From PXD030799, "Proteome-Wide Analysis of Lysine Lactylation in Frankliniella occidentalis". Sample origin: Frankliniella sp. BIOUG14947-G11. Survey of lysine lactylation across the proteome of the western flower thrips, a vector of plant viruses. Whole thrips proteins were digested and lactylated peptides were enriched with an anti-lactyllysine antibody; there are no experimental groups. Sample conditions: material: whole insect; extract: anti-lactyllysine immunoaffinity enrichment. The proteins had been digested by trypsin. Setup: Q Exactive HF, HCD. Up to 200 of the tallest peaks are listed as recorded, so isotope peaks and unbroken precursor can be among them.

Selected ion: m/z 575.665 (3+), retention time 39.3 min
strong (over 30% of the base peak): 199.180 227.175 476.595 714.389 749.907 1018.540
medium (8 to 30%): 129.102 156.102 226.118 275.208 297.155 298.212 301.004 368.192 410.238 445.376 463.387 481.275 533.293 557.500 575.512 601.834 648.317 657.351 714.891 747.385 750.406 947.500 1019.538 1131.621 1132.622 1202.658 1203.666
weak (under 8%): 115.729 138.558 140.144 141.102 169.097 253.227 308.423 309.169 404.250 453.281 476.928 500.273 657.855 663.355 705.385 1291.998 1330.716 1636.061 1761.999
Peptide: IIAPQAIAK[+72.0211]VDEEKK (fairly confident)
PTMs: lactylation on K9; Elemental formula: C77H133N19O25; Explained intensity: 83%; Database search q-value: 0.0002
Ion assignments:
129.102: y1-18
141.102: internal AP-28
169.097: internal AP
199.180: a2
226.118: internal PQ
227.175: b2
275.208: y2
297.155: internal APQ
298.212: b3
368.192: internal APQA
404.250: y3
410.238: internal IAPQ
476.595: y12^3
476.928: y12^3 M+1
481.275: internal PQAIA
500.273: y13^3
533.293: y4
601.834: y10^2
648.317: y5
657.351: y11-17^2
657.855: y11-17^2 M+1
705.385: y12-18^2
714.389: y12^2
714.891: y12^2 M+1
747.385: y6
749.907: y13^2
750.406: y13^2 M+1
947.500: y7
1018.540: y8
1019.538: y8 M+1
1131.621: y9
1132.622: y9 M+1
1202.658: y10
1203.666: y10 M+1
1330.716: y11